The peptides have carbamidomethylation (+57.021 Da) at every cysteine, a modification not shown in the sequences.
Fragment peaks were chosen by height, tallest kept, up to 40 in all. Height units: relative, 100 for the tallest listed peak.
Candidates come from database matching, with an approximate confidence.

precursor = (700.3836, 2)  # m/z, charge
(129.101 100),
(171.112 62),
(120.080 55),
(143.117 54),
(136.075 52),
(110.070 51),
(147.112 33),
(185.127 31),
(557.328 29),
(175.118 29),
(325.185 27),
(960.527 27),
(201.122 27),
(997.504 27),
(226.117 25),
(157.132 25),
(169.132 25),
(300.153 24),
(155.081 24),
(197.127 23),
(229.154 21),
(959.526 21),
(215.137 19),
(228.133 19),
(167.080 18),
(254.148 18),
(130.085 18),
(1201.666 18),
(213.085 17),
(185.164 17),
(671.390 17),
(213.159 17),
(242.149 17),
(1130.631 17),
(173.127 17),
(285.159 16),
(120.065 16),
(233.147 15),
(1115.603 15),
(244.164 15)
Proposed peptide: VAGGPDAFKPGVALT
Confidence: high, 99%
Chemical formula: C64H102N16O19; Error: +1.4 ppm; Intensity explained: 33%; Bond coverage: 7 of 14; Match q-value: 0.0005; Precursor neutral mass: 1398.753 Da; Cleavage: one end was not made by the enzyme; Order not shown by the fragments: V1-A2, P5-K9, P10-G11, V12-A13
Ions assigned:
b2: 171.11
F immonium: 120.08
a2: 143.12
y6: 557.33
int PGVA: 325.19
b11: 997.50
y2-H2O: 215.14
b3: 228.13
int PGV: 254.15
y1: 120.07
y2: 233.15
y11: 1115.60

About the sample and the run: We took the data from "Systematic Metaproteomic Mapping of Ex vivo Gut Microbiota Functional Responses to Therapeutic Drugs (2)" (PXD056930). Experimental condition: organism: human gut metagenome; material: feces (ex vivo cultured gut microbiota). Digestion enzyme: trypsin. The mass spectrometer used was Orbitrap Exploris 480, with HCD as the fragmentation method.